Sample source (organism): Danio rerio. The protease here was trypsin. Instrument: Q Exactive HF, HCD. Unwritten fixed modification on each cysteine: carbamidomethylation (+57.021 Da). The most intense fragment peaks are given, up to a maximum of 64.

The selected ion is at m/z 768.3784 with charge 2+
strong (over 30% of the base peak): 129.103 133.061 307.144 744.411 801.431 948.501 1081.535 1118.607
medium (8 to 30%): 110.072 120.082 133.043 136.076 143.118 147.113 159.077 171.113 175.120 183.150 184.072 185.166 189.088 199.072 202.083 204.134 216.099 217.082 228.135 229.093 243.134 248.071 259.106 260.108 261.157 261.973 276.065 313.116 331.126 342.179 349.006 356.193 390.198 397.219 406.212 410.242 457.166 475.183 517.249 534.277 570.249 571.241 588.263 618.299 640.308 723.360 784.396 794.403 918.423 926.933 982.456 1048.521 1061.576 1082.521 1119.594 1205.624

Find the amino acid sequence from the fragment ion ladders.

The precursor ion (m/z 768.3784, charge 2+) has a neutral mass of 1534.742 Da.

Reading from the C-terminal end, the y series starts at water plus a proton (19.018):
y1 147.113: +128.095 = K
y2 307.144: +160.031 = C(+57.02)
y3 406.212: +99.068 = V
y4 534.277: +128.065 = Q
y6 744.411: +210.134 = a gap that fits L/I + P (order open)
y7 801.431: +57.020 = G
y8 948.501: +147.070 = F
y9 1061.576: +113.075 = L/I
y10 1118.607: +57.031 = G
y11 1205.624: +87.017 = S
Last y -> MH+ (whole peptide): 330.13 = an open gap

b-ion ladder, read starting at the N-terminus, from a single proton (1.007):
b2 217.082: +216.075 = a gap that fits D + T, or E + S (order open)
b3 331.126: +114.044 = N
b5 475.183: +144.057 = a gap that fits G + S (order open)
b6 588.263: +113.080 = L/I

Sequence with mass gaps: [216.075]NSGLFG[210.134]QVCK. L = Leu or Ile.

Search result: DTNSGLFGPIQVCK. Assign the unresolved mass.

Gap 216.075 -> DT (216.075)
Gap 210.134 -> PI (210.137)
Peptide mass: 1534.745 Da (calculated).

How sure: 0.99
Assignments: 120.082 [F immonium] | 129.103 [y1-H2O] | 133.043 [C(cam) immonium] | 143.118 [internal GL-CO] | 147.113 [y1] | 171.113 [internal GL] | 184.072 [internal NS-H2O] | 189.088 [a2] | 199.072 [b2-H2O] | 202.083 [internal NS] | 216.099 [internal TN] | 217.082 [b2] | 228.135 [internal QV] | 259.106 [internal NSG] | 260.108 [internal VC] | 307.144 [y2] | 313.116 [b3-H2O] | 331.126 [b3] | 406.212 [y3] | 457.166 [b5-H2O] | 475.183 [b5] | 517.249 [y4-NH3] | 534.277 [y4] | 570.249 [b6-H2O] | 571.241 [b6-NH3] | 588.263 [b6] | 744.411 [y6] | 784.396 [y7-NH3] | 801.431 [y7] | 948.501 [y8] | 1061.576 [y9] | 1118.607 [y10] | 1205.624 [y11]